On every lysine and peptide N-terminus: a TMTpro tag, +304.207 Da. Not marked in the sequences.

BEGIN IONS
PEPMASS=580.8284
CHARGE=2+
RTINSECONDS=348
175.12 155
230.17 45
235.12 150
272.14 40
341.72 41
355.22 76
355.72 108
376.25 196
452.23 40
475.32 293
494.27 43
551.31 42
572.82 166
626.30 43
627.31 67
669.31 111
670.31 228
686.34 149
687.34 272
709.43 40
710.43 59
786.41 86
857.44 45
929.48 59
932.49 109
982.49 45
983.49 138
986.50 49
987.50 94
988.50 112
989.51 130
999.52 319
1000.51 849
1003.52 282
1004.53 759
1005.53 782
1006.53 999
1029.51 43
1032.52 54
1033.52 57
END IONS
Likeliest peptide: AVPHYNR
Reliability: 90%
Close rivals: none
Modified residues: only the fixed ones
Monoisotopic mass: 1159.6423 Da
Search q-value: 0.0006
Source protein: Large ribosomal subunit protein uL23 (RPL25, P04456)
Protein positions: 50-56
Species: Saccharomyces cerevisiae
Order not fixed by the main ion series: P3-H4, Y5-N6
Peaks accounted for:
175.12 → y1
452.23 → y3
686.34 → y5
376.25 → b1
475.32 → b2
709.43 → b4
355.22 → b4 2+
272.14 → y2-NH3
669.31 → y5-NH3

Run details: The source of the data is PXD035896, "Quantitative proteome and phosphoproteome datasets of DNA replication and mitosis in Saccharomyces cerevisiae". In terms of species, the sample is from Saccharomyces cerevisiae. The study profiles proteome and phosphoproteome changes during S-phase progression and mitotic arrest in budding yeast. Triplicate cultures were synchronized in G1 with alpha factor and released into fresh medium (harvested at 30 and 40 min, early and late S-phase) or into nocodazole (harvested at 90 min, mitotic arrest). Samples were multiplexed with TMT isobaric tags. Conditions of this sample: strain: W303; material: cells; genotype: wild type; medium: YEPD (yeast extract, peptone, glucose); method: TMT isobaric labelling. Digested with trypsin. Fragmentation was carried out by HCD.